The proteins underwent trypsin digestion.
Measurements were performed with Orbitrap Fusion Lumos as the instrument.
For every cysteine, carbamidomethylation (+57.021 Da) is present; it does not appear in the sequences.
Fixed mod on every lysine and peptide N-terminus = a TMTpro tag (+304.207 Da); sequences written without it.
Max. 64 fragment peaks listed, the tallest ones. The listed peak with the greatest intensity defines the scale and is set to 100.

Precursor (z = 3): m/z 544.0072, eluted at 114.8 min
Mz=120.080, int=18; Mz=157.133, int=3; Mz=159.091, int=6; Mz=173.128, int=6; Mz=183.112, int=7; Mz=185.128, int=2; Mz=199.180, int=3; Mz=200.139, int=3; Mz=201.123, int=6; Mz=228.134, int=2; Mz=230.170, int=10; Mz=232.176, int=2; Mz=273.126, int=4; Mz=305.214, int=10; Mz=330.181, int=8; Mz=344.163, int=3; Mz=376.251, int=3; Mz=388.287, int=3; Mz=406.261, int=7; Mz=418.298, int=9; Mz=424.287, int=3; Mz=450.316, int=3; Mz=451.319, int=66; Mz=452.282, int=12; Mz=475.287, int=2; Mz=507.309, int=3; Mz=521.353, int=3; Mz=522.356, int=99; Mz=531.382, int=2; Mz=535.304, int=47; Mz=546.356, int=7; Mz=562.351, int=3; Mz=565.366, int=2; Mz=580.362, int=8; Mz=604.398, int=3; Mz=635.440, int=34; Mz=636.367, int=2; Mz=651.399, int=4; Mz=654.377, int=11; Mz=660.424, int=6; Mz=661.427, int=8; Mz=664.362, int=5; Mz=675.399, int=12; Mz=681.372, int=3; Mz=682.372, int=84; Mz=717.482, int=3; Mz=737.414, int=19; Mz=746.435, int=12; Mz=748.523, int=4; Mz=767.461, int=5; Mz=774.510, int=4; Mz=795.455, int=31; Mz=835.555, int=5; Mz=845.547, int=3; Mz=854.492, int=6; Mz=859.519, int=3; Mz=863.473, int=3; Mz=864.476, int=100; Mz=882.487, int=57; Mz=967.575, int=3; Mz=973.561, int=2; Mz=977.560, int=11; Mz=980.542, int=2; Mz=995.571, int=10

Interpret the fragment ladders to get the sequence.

The precursor has m/z 544.0072 and charge 3+, which gives a neutral mass of 1629.000 Da.

The y ladder begins at 19.018 (water plus a proton) and is read from the C-terminus:
y1 451.319: +432.301 = K(+304.21)
y2 522.356: +71.037 = A
y3 635.440: +113.084 = L/I
y4 748.523: +113.083 = L/I
y5 835.555: +87.032 = S
MH+ minus the last y ion: 794.45 = a gap of unknown composition

The b series is read from the N-terminus and starts from a proton (1.007):
b1 406.261: +405.254 = T with the terminal +304.21
b2 535.304: +129.043 = E
b3 682.372: +147.068 = F
b4 795.455: +113.083 = L/I
b5 882.487: +87.032 = S
b6 995.571: +113.084 = L/I
Spacing between the final b ion and MH+ minus water: 616.43 = a gap of unknown composition

The assignment is TEFLSLLAK, and calculation gives its mass as 1629.000 Da. These steps cannot tell L from I.

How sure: 99%
Ions assigned: F immonium (120.080) | LA-CO internal (157.133) | LS-CO internal (173.128) | LS-H2O internal (183.112) | LA internal (185.128) | LS internal (201.123) | intact tag (305.214) | b1+ (406.261) | y1+ (451.319) | a2+ (507.309) | y2+ (522.356) | b2+ (535.304) | y3+ (635.440) | a3+ (654.377) | b3-H2O+ (664.362) | b3+ (682.372) | y4+ (748.523) | a4+ (767.461) | b4+ (795.455) | y5+ (835.555) | a5+ (854.492) | b5-H2O+ (864.476) | b5+ (882.487) | a6+ (967.575) | b6-H2O+ (977.560) | b6+ (995.571)